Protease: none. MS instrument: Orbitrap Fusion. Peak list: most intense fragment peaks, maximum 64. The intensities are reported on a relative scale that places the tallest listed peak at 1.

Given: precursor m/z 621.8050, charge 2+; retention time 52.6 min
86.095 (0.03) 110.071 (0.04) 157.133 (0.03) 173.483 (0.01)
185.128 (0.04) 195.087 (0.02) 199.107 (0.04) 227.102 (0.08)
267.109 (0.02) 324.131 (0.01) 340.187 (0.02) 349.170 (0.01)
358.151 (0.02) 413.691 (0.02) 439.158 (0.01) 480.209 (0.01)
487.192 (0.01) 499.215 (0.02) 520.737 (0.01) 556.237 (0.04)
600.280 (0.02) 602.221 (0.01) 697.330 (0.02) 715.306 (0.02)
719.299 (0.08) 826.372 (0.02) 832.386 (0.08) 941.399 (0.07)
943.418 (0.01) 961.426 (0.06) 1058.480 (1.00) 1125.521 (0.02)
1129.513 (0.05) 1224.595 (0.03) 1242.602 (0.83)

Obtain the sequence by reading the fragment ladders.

The precursor sits at m/z 621.8050 with charge 2+, so the neutral mass is 1241.595 Da.

In the y series, reading runs from the C-terminus and begins at water plus a proton (19.018):
y(n) 499.215: +480.197 = a stretch that the mass alone does not identify
y(n) 556.237: +57.022 = G
y(n) 719.299: +163.062 = Y
y(n) 832.386: +113.087 = L/I
y(n) 961.426: +129.040 = E
y(n) 1058.480: +97.054 = P
y(n) 1129.513: +71.033 = A
Step from the final y ion to the whole peptide (MH+): 113.09 = L/I

b-ion series, N-terminus onward, starting at 1.007 (a proton):
b2 185.128: +184.121 = a gap that fits A + L/I (order open)
b(n) 1125.521: +940.393 = a stretch that the mass alone does not identify
From the last b ion up to MH+ less water: 99.07 = V

b 1125.521 plus y 499.215 differs from the neutral mass plus two protons by 381.13 = a stretch that the mass alone does not identify

Result: LAPELYG[381.13 Da]V, incomplete where a mass is shown. Any L could be I.

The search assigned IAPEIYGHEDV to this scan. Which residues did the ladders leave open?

381.13: HED, 381.128 by calculation
The whole peptide comes to 1241.593 Da, against 1241.595 measured.

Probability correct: 0.99
Labelled peaks:
86.095 Imm-L/I
110.071 Imm-H
157.133 a2
185.128 b2
195.087 int GH
199.107 int PE-CO
227.102 int PE
267.109 int HE
324.131 int GHE
340.187 int PEI
358.151 int YGH
439.158 int GHED
487.192 int YGHE
499.215 y4
520.737 y9-H2O^2
556.237 y5
697.330 int PEIYGH
719.299 y6
832.386 y7
943.418 y8-H2O
961.426 y8
1058.480 y9
1125.521 b10
1129.513 y10
1242.602 parent